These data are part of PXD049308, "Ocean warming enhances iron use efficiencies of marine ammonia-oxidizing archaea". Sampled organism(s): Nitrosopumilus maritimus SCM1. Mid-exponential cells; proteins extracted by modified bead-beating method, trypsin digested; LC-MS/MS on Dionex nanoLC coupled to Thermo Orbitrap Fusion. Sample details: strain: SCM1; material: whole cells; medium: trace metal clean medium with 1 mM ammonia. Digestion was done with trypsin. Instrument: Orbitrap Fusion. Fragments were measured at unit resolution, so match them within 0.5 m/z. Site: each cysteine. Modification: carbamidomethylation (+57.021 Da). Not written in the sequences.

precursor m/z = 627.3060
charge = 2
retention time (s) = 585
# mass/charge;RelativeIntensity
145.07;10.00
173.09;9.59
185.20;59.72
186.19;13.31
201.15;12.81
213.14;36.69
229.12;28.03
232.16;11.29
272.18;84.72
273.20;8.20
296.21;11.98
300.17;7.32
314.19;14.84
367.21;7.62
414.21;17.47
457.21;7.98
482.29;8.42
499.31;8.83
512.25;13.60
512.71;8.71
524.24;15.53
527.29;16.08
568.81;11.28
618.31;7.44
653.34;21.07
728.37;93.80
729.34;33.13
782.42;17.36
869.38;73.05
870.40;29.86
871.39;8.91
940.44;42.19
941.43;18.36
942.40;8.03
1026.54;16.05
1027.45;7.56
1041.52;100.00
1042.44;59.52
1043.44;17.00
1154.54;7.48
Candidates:
* VLTASEEYEGR (firm, 99%)
Formula: C53H84N14O21 | Precursor error: +3.1 ppm | Explained intensity: 57% | Cleavages seen: 8 of 10 | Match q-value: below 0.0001 | Protein match: Thioredoxin reductase (Nmar_0672, A9A479) | Taxon: Nitrosopumilus maritimus | Neutral mass: 1252.597 Da
Ion assignments: 232.16 (y2), 524.24 (y4), 653.34 (y5), 782.42 (y6), 869.38 (y7), 940.44 (y8), 1041.52 (y9), 1154.54 (y10), 213.14 (b2), 314.19 (b3), 512.25 (y9-H2O 2+), 568.81 (y10-H2O 2+), 296.21 (b3-H2O), 367.21 (b4-H2O), 185.20 (a2), 618.31 (precursor-H2O 2+), 870.40 (y7 M+1), 941.43 (y8 M+1), 1042.44 (y9 M+1)